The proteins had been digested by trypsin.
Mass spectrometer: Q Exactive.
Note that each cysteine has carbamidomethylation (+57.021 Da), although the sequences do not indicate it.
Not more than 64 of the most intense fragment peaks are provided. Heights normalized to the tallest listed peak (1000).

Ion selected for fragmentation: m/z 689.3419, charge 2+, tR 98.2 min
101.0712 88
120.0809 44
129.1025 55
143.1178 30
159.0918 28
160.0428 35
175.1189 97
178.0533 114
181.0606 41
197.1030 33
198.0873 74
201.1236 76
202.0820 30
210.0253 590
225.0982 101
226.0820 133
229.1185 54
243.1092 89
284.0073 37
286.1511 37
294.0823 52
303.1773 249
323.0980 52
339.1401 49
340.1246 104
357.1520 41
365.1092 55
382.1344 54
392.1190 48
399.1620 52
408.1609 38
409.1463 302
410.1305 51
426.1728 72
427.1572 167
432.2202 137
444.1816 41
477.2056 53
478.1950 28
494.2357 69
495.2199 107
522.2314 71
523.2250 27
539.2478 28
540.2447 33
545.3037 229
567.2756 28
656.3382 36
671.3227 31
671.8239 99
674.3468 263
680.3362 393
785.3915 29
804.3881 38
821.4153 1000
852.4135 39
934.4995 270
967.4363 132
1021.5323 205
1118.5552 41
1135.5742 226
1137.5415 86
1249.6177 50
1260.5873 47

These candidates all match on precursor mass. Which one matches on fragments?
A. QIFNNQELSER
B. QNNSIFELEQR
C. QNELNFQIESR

Select B (QNNSIFELEQR). For the b and y ions, the match counts are 2 for A, 13 for B and 4 for C.

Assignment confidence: 0.99
Fragment annotation: 101.0712: a_1; 120.0809: F immonium; 175.1189: y_1; 201.1236: internal SI; 202.0820: internal NS; 225.0982: b_2-H2O; 226.0820: b_2-NH3; 243.1092: b_2; 286.1511: y_2-NH3; 303.1773: y_2; 339.1401: b_3-H2O; 340.1246: b_3-NH3; 357.1520: b_3; 426.1728: b_4-H2O; 427.1572: b_4-NH3; 432.2202: y_3; 444.1816: b_4; 540.2447: b_5-NH3; 545.3037: y_4; 656.3382: y_5-H2O; 674.3468: y_5; 680.3362: precursor-H2O(2+); 804.3881: y_6-NH3; 821.4153: y_6; 934.4995: y_7; 1021.5323: y_8; 1118.5552: y_9-NH3; 1135.5742: y_9; 1249.6177: y_10